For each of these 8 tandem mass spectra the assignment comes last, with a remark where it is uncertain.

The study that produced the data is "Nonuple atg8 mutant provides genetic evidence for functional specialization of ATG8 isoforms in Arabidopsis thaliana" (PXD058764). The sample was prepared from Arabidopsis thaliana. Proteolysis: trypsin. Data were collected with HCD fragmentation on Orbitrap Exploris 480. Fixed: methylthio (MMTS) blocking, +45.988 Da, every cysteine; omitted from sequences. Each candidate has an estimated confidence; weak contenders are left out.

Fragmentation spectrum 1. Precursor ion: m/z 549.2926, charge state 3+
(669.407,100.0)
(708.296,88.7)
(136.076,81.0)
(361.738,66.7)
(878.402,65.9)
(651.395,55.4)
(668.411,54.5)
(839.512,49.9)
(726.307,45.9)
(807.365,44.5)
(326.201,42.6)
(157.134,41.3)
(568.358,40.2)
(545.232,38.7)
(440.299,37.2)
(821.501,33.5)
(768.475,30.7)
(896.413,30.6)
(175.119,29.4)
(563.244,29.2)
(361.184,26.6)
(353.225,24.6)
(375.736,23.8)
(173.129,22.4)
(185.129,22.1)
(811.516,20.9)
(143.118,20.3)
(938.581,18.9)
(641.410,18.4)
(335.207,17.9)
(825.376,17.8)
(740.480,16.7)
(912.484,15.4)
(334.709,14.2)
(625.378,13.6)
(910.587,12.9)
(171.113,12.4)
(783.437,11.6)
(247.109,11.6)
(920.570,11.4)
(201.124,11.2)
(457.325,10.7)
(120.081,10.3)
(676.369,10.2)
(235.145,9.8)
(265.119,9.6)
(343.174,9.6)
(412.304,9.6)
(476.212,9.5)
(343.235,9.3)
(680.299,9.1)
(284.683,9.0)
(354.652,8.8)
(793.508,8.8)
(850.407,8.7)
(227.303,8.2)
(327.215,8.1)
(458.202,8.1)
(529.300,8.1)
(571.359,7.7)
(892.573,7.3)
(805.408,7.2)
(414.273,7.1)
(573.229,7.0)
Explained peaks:
- y1 +R, 175.119
- y3 +AD, 361.184
- y4 +D, 476.212
- y5 +S(-18.01), 545.232
- y6 +Y, 708.296
- y6 2+, 354.652
- y7 +V, 807.365
- y8 +A, 878.402
- b3 +RLG, 327.215
- b4 +I, 440.299
- b5 +Q, 568.358
- b5 2+, 284.683
- b6 +T, 669.407
- b6 2+, 335.207
- b7 +V, 768.475
- b8 +A, 839.512
- b9 +V, 938.581
- y3-H2O, 343.174
- y4-H2O, 458.202
- b6-H2O, 651.395
- b6-H2O 2+, 326.201
- b7-H2O 2+, 375.736
- b8-H2O, 821.501
- b9-H2O, 920.570
- a4, 412.304
- a6, 641.410
- a7, 740.480
- a8, 811.516
- a9, 910.587
- LG-CO internal, 143.118
- LG internal, 171.113
- TV-CO internal, 173.129
- TV internal, 201.124
- immonium Y, 136.076
Interpretation: RLGIQTVAVYS(-18.01)DADR
Conf.: 50%
Runners-up: RLGIQTVAVYSD(-18.01)ADR (confidence 30%)
The fragments leave the site open.

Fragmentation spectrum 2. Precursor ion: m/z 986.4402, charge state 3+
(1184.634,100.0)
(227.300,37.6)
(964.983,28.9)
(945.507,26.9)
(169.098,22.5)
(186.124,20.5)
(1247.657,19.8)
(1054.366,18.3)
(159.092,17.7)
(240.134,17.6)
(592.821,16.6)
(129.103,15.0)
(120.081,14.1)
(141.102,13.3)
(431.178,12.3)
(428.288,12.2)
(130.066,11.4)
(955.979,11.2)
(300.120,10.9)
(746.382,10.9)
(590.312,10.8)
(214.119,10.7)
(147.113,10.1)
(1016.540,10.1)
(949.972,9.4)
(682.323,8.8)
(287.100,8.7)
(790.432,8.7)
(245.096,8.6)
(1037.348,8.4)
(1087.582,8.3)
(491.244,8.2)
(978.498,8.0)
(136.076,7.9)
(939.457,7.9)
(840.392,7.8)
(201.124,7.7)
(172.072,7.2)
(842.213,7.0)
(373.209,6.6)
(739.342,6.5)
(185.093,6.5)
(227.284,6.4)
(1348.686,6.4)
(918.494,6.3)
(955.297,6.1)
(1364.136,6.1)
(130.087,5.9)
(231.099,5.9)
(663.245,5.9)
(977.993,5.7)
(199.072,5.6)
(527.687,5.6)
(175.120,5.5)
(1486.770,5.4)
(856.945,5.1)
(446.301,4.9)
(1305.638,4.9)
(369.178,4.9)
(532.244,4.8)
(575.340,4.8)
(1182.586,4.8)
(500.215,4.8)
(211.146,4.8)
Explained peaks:
- y1 +K, 147.113
- y4 +TVV, 446.301
- y5 +E, 575.340
- y8 +PSW, 945.507
- y9 +A, 1016.540
- y10 +A, 1087.582
- y11 +P, 1184.634
- y11 2+, 592.821
- b2 +NG, 172.072
- b3 +D, 287.100
- b8, 842.213
- b9 +I, 955.297
- b10 +V, 1054.366
- y1-H2O, 129.103
- y1-NH3, 130.087
- y4-H2O, 428.288
- b10-NH3, 1037.348
- PAA internal, 240.134
- PSWE internal, 500.215
- immonium W, 159.092
Interpretation: NGDCSN(+0.98)GM(+15.99)IVSTTTESIPAAPSWETVVK
Conf.: 85%
Runners-up: none found
Modified residues: deamidation on N6 and oxidation on M8
Theoretical neutral mass: 2956.3140 Da
Precursor error: -5.2 ppm
Share of listed intensity explained: 42%
Order not shown by the fragments: N1-G2, C4-M8, S11-I17, P21-W23, T25-V27

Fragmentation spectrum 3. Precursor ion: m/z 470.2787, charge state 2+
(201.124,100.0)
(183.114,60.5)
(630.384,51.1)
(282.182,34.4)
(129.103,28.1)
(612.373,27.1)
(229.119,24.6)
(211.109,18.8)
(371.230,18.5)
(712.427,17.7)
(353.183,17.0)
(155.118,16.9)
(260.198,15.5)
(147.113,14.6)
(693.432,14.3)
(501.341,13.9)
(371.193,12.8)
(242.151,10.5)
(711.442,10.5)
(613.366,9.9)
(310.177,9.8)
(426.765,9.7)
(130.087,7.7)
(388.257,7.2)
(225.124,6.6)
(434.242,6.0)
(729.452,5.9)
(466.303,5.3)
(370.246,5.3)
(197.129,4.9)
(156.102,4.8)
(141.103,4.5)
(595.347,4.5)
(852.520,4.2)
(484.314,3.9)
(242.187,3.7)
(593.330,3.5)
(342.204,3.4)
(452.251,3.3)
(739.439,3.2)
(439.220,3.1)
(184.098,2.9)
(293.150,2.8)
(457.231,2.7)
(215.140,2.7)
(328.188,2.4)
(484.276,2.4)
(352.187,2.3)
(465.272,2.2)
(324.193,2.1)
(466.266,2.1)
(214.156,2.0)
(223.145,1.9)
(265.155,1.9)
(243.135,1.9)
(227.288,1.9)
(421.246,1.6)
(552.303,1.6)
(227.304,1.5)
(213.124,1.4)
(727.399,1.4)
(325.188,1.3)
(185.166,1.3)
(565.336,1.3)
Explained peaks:
- y1 +K, 147.113
- y2 +L, 260.198
- y3 +Q, 388.257
- y4 +L, 501.341
- y5 +E, 630.384
- y6 +V, 729.452
- b2 +D(-18.01)I, 211.109
- b3 +V, 310.177
- b4 +E, 439.220
- b5 +L, 552.303
- y1-H2O, 129.103
- y1-NH3, 130.087
- y2-H2O, 242.187
- y3-H2O, 370.246
- y3-NH3, 371.230
- y4-NH3, 484.314
- y5-H2O, 612.373
- y6-H2O, 711.442
- y6-NH3, 712.427
- a2, 183.114
- a3, 282.182
- VE-CO internal, 201.124
- LQ-CO internal, 214.156
- EL-CO internal, 215.140
- EL-H2O internal, 225.124
- VE internal, 229.119
- LQ internal, 242.151
- EL internal, 243.135
- IVE-H2O internal, 324.193
- IVE internal, 342.204
- ELQ-H2O internal, 353.183
- ELQ internal, 371.193
- ELQL internal, 484.276
Interpretation: D(-18.01)IVELQLK
Conf.: 85%
Runners-up: none found
Modified residues: dehydration on D1
Theoretical neutral mass: 938.5437 Da
Precursor error: -0.9 ppm
Share of listed intensity explained: 81%
Order not shown by the fragments: D1-I2

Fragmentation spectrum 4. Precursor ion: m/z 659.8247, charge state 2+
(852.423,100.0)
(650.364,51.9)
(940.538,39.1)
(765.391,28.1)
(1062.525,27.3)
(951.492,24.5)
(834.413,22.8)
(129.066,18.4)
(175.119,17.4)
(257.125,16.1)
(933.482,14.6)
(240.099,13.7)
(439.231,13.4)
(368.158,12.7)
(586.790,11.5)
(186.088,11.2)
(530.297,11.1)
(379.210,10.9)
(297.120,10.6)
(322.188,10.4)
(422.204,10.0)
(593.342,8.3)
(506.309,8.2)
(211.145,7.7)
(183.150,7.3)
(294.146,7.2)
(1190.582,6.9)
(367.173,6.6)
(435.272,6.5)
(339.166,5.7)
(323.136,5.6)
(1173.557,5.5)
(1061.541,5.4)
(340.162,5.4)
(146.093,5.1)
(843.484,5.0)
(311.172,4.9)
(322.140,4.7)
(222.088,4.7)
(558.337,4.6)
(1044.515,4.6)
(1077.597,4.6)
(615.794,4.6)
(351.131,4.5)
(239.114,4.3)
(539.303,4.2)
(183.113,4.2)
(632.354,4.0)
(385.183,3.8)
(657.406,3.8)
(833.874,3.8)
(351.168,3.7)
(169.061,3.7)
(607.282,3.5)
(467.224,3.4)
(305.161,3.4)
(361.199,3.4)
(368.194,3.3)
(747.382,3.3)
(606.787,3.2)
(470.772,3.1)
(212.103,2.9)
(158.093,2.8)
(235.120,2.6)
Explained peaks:
- y1 +R, 175.119
- y2 +F, 322.188
- y3 +L, 435.272
- y4 +A, 506.309
- y5 +S, 593.342
- y6 +G, 650.364
- y7 +D, 765.391
- y8 +S, 852.423
- y9 +V, 951.492
- y10 +Q(-17.03), 1062.525
- y11 +Q, 1190.582
- b2 +AG, 129.066
- b3 +Q, 257.125
- b4 +Q(-17.03), 368.158
- b5 +V, 467.224
- y1-NH3, 158.093
- y2-NH3, 305.161
- y6-H2O, 632.354
- y7-H2O, 747.382
- y8-H2O, 834.413
- y9-H2O, 933.482
- y10-H2O, 1044.515
- y11-NH3, 1173.557
- y11-H2O 2+, 586.790
- y12-NH3 2+, 615.794
- b3-H2O, 239.114
- b3-NH3, 240.099
- b4-NH3, 351.131
- a4, 340.162
- a5, 439.231
- GQ internal, 186.088
- GQQ(-17.03) internal, 297.120
- QQ(-17.03)V internal, 339.166
Interpretation: AGQQ(-17.03)VSDGSALFR
Conf.: 70%
Runners-up: none found

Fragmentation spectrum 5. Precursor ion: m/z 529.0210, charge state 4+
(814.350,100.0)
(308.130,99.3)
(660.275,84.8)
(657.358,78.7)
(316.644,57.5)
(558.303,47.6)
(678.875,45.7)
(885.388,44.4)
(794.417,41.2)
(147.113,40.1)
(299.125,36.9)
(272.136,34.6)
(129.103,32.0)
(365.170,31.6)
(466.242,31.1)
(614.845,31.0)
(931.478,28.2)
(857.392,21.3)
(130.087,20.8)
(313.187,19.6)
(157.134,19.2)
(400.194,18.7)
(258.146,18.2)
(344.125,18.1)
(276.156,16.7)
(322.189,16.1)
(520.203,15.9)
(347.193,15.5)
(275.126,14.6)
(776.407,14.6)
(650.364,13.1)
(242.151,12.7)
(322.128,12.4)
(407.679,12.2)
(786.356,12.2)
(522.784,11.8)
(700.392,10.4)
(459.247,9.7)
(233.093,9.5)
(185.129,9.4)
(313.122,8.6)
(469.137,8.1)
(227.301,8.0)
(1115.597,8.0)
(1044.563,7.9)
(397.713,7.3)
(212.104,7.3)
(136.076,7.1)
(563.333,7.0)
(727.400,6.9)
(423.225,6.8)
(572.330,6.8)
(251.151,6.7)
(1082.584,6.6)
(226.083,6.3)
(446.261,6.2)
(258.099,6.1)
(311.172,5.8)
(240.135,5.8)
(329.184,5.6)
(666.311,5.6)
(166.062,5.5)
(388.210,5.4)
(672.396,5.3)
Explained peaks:
- y1 +K, 147.113
- y2 +E, 276.156
- y3 +A, 347.193
- y4 +V, 446.261
- y6 +PN, 657.358
- y6 2+, 329.184
- y7 +H, 794.417
- y7 2+, 397.713
- y8 +H, 931.478
- y8 2+, 466.242
- y9 +I, 1044.563
- y9 2+, 522.784
- y10 +A, 1115.597
- y10 2+, 558.303
- y11 2+ +I, 614.845
- y12 2+ +A, 650.364
- y13 2+ +G, 678.875
- y14 2+ +P, 727.400
- b2 +RD, 272.136
- b3 +Q, 400.194
- b5 +N(-17.03)Y, 660.275
- b7 +PG, 814.350
- b7 2+, 407.679
- b8 +A, 885.388
- y1-H2O, 129.103
- y1-NH3, 130.087
- y2-H2O, 258.146
- y7-H2O, 776.407
- b5-NH3 2+, 322.128
- a7, 786.356
- a8, 857.392
- AI-CO internal, 157.134
- AI internal, 185.129
- PN internal, 212.104
- QN(-17.03) internal, 226.083
- GAI internal, 242.151
- IH internal, 251.151
- HH internal, 275.126
- PNV internal, 311.172
- GAIA internal, 313.187
- AIH internal, 322.189
- IHH internal, 388.210
- AIHH internal, 459.247
- immonium Y, 136.076
Interpretation: RDQN(-17.03)YPGAIAIHHPNVAEK
Conf.: 70%
Runners-up: none found

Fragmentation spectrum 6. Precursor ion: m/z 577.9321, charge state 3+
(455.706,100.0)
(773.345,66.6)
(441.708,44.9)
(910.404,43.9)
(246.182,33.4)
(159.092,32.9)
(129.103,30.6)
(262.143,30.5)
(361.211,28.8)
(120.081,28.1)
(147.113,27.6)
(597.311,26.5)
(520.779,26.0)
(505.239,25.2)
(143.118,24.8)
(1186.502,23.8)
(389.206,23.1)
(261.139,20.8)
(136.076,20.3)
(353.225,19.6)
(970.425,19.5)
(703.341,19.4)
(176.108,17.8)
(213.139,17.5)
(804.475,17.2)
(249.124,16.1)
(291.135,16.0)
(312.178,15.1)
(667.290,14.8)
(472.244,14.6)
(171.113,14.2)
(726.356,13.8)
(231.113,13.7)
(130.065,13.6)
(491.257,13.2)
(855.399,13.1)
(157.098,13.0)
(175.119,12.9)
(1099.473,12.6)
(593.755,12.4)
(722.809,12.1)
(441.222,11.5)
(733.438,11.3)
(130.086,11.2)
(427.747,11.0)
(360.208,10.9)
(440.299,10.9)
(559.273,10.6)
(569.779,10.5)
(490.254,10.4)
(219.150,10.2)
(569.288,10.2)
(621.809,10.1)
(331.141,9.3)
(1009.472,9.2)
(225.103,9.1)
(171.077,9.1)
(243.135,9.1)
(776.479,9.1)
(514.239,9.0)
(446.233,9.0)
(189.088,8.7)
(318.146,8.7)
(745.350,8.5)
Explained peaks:
- y1 +R, 175.119
- y2 +H, 312.178
- y3 +Q(+0.98), 441.222
- y5 +GV, 597.311
- y6 +E, 726.356
- y7 +E, 855.399
- y8 +D, 970.425
- y9 +E, 1099.473
- y10 +S, 1186.502
- y10 2+, 593.755
- y11 2+ +F, 667.290
- b2 +VG, 157.098
- y12-H2O 2+, 722.809
- a2, 129.103
- immonium F, 120.081
Interpretation: VGIEFSEDEEGVQ(+0.98)HR
Conf.: 99%
Runners-up: none found
Modified residues: deamidation on Q13
Theoretical neutral mass: 1730.7748 Da
Precursor error: -0.2 ppm
Share of listed intensity explained: 21%
Order not shown by the fragments: V1-G2, I3-E4, G11-V12

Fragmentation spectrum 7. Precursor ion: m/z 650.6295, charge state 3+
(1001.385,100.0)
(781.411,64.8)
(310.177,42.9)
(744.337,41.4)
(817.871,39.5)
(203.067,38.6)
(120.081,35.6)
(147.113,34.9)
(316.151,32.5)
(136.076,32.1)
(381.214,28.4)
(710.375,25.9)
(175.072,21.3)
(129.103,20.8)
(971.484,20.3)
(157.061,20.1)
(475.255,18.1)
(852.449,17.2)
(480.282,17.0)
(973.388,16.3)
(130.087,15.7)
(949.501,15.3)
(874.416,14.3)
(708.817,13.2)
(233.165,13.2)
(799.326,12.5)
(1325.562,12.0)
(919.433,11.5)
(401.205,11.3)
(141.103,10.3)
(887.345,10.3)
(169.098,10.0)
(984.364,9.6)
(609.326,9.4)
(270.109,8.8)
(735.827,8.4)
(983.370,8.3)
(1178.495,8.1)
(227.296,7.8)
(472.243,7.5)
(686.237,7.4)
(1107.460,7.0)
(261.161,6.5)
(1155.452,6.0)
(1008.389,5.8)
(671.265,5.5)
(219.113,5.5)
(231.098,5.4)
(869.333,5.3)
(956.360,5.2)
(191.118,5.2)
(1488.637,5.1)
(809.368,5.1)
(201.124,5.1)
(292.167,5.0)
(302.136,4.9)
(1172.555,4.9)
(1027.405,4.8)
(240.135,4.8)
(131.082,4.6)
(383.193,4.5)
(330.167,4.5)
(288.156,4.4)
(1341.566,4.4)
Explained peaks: nothing assigned
Interpretation: unknown

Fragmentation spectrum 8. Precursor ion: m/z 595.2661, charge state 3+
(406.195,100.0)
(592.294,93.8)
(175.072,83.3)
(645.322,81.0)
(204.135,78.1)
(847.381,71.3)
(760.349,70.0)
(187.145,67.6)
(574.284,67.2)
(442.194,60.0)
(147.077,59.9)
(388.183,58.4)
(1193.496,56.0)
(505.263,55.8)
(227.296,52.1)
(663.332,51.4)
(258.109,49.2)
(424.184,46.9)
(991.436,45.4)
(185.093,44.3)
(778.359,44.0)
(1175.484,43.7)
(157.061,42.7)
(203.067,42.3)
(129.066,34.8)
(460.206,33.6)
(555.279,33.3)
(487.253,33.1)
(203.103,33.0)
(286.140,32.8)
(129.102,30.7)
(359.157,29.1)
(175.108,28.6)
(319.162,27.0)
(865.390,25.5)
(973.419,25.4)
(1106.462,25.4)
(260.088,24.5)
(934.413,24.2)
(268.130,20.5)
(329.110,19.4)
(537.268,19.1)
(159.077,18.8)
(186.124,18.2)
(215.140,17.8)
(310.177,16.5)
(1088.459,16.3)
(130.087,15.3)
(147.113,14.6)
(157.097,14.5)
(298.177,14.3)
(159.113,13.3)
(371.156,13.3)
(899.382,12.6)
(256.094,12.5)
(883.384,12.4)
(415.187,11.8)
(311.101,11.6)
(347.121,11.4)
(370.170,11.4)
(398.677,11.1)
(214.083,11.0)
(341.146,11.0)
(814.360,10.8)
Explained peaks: nothing assigned
Interpretation: unknown